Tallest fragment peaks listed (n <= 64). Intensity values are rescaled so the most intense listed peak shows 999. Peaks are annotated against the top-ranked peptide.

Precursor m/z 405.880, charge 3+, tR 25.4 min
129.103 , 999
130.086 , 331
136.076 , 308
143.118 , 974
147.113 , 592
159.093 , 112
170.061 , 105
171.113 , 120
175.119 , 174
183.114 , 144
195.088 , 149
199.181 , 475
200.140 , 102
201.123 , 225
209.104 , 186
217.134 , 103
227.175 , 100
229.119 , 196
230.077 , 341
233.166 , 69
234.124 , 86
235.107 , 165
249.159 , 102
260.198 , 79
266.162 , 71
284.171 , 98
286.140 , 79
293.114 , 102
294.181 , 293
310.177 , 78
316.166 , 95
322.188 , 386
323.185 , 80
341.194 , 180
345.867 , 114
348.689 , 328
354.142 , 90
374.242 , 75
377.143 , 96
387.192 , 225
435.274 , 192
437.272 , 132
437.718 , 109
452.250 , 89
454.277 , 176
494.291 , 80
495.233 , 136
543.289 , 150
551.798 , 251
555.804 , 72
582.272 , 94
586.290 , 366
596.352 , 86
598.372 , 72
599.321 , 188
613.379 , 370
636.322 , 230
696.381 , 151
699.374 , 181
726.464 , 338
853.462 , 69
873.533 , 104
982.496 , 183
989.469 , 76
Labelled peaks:
129.103,y1-H2O
147.113,y1
199.181,a2
130.086,y1-NH3
636.322,y5
387.192,y6^2
495.233,y8^2
437.718,y7^2
227.175,b2
260.198,y2
989.469,y8
374.242,y3
Call: IIDTHMMNLK, 99%
Monoisotopic mass: 1214.6152 Da
Intensity explained: 27%
Bond coverage: 7 of 9
Neutral mass: 1214.618 Da

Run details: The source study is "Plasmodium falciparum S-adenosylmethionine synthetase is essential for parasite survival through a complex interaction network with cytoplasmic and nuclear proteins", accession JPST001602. The sample: organism: Plasmodium falciparum; strain: NF54; extract: streptavidin pull-down of biotinylated proteins; method: nanoLC-MS/MS Orbitrap Exploris 480 DDA positive mode. Digestion: trypsin. Frag. method: HCD.